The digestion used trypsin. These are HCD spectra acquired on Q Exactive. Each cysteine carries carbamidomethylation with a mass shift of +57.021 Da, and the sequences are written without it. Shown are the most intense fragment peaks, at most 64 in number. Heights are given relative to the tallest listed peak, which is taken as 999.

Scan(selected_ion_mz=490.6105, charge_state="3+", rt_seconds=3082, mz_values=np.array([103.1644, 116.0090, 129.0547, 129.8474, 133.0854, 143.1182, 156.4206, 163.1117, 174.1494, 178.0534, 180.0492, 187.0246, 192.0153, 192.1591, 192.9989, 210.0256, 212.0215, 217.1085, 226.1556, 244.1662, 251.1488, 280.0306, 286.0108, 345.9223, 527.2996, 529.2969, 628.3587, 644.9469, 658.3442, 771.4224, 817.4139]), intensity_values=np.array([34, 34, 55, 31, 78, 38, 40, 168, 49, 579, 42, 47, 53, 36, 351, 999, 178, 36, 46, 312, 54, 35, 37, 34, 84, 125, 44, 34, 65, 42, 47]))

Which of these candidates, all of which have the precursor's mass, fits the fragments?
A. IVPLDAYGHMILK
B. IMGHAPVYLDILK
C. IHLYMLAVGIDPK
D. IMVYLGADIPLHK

C, which is IHLYMLAVGIDPK. b and y ions with a match: 0 for A, 0 for B, 7 for C and 0 for D.

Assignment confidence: 0.99
Peak labels: [(226.1556, "y2-H2O+"), (244.1662, "y2+"), (251.1488, "b2+"), (527.2996, "b4+"), (529.2969, "y5+"), (628.3587, "y6+"), (658.3442, "b5+"), (771.4224, "b6+")]